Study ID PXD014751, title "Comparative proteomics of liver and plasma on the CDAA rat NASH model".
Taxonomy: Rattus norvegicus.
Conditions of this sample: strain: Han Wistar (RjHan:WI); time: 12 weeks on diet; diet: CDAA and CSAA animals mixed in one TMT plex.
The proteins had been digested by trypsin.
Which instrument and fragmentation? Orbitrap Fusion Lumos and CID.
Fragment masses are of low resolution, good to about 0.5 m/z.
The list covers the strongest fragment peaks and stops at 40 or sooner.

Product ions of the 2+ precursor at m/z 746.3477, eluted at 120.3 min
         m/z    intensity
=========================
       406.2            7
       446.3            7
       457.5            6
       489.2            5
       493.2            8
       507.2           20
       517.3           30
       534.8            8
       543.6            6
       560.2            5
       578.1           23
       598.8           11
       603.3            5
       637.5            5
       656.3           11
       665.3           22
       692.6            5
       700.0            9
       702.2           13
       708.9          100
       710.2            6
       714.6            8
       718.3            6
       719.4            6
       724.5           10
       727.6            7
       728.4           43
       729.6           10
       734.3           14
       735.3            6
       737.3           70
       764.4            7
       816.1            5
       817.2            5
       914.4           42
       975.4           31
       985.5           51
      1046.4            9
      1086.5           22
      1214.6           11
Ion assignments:
y4 406.2
y5 +T 507.2
y6 +A 578.1
y7 +W 764.4
y9 +PN 975.4
y10 +A 1046.4
b2 +(tmt)-SE 446.3
b3 +A 517.3
b5 +PN 728.4
b6 +W 914.4
b7 +A 985.5
b8 +T 1086.5
b9 +Q 1214.6
y6-H2O 560.2
p-H2O++ 737.3
b5 isotope 729.6
Proposed peptide: (tmt)-SEAPNWATQDSG (0.99)
Modified residues: a TMT 6/10/11-plex tag on the N-terminus
Chemical formula: C60[13C]4H95N16[15N]O24
Mass error: -2.1 ppm
Share of listed intensity explained: 57%
Cleavages seen: 7 of 11
Observed mass: 1490.681 Da
Cleavage: one end was not made by the enzyme
Order not shown by the fragments: S1-E2, P4-N5, D10-G12